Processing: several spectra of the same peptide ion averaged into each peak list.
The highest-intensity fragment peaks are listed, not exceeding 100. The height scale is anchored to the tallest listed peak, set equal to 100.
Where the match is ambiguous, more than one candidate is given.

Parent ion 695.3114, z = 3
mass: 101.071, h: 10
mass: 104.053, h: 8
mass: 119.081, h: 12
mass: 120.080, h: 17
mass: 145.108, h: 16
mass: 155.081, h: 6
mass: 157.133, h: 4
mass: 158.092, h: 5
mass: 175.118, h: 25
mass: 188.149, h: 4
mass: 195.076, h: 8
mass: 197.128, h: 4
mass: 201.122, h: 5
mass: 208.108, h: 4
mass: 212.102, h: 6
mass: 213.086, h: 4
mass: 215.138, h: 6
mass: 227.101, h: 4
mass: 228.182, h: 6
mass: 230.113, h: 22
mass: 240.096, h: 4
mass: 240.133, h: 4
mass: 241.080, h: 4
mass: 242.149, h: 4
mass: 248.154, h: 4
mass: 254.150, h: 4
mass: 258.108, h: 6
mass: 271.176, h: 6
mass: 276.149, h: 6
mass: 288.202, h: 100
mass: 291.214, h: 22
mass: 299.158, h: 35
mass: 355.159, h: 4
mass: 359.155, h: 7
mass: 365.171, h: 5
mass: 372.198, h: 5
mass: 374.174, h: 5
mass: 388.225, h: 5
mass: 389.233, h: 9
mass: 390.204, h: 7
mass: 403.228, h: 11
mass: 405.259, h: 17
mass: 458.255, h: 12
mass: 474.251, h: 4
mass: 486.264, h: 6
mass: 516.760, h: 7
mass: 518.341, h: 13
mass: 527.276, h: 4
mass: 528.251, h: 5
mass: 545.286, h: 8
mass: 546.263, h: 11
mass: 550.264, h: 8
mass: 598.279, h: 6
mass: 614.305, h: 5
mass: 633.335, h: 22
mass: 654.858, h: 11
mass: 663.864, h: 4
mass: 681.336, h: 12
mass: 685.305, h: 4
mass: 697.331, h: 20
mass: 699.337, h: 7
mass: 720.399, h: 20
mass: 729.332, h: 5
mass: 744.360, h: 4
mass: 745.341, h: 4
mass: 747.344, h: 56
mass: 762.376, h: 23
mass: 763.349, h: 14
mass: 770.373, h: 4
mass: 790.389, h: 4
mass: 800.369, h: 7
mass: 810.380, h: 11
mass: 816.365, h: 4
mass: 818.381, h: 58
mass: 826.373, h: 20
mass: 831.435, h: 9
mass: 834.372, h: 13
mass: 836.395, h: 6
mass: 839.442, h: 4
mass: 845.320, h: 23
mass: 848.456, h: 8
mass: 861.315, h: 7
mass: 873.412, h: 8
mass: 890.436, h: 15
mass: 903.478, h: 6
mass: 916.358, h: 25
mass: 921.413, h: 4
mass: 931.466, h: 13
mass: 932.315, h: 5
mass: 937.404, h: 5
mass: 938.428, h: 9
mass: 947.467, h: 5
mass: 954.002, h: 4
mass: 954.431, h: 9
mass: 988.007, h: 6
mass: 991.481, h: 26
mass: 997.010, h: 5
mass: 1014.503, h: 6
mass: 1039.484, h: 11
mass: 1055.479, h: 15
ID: (+144.10)-MIS(+79.97)SSDAITQEFM(+15.99)DLR
Certainty: 0.70
Lower-ranked matches: (+144.10)-MISS(+79.97)SDAITQEFM(+15.99)DLR, probability 0.15; (+144.10)-MISSS(+79.97)DAITQEFM(+15.99)DLR, probability 0.10
From protein: Microtubule-actin cross-linking factor 1, isoforms 1/2/3/4 (Macf1, Q9QXZ0)
Residues: 1374-1389
Protein's organism: Mus musculus
Assigned peaks under the best match:
Q immonium	101.071
M immonium	104.053
F immonium	120.080
tag ion	145.108
y1-NH3	158.092
y1	175.118
int(IT-H2O)	197.128
int(TQ-H2O)	212.102
int(IT)	215.138
int(TQ)	230.113
int(QE-H2O)	240.096
a1	248.154
int(QE)	258.108
y2-NH3	271.176
b1	276.149
y2	288.202
int(TQE)	359.155
b2	389.233
y3	403.228
b3-H3PO4	458.255
y4-CH4SO	486.264
b4-H3PO4	545.286
y4	550.264
y5-CH4SO	633.335
y5	697.331
b6-H3PO4	747.344
y6-CH4SO	762.376
b7-H3PO4	818.381
y6	826.373
b6	845.320
y7-CH4SO	890.436
b7	916.358
b8-H3PO4	931.466
y7-NH3	937.404
y7	954.431
y8-CH4SO	991.481
y8	1055.479

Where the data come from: The biological source of the sample is Mus musculus. The experiment used HCD for fragmentation.